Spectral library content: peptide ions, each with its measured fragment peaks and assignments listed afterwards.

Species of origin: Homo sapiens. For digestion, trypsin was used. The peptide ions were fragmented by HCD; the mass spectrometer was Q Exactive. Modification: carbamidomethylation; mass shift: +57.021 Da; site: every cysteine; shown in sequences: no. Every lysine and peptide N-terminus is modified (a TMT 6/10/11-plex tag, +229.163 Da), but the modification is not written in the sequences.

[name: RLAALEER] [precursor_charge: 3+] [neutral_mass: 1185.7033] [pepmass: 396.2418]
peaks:
'157.134': 6 int. LA-28
'158.093': 29 y1-17
'175.119': 100 y1
'179.642': 5
'185.129': 10 int. LA
'193.639': 32 b1^2
'206.660': 25
'227.103': 6
'227.671': 4
'230.170': 33 tag ion
'236.183': 13
'247.196': 7
'250.181': 4 b2^2
'250.691': 5
'259.092': 4 int. EE
'269.124': 15
'271.702': 13
'285.700': 11 b3^2
'286.151': 7 y2-18
'287.135': 18 y2-17
'304.162': 92 y2
'307.221': 46
'321.219': 38 b4^2
'341.250': 5
'343.254': 5
'344.249': 12
'363.763': 49
'369.245': 54 b5-17^2
'376.276': 6
'377.267': 6
'377.761': 33 b5^2
'386.272': 5 b1
'398.167': 6
'415.193': 11 y3-18
'415.768': 25
'428.284': 42
'433.204': 53 y3
'442.281': 44 b6^2
'454.334': 27
'456.338': 12
'482.329': 56 b2-17
'492.806': 14
'507.787': 5
'515.296': 16
'515.335': 12
'515.808': 21
'516.302': 17
'516.835': 6
'525.370': 5
'544.808': 5
'546.288': 44 y4
'553.366': 71 b3-17
'613.433': 6 a4
'617.324': 39 y5
'624.403': 49 b4-17
'641.429': 19 b4
'688.361': 14 y6
'720.580': 4
'737.484': 6 b5-17
'754.511': 6 b5
'785.863': 4
'801.446': 16 y7
'883.561': 6 b6
'1029.625': 4
Confidence: confident, 99%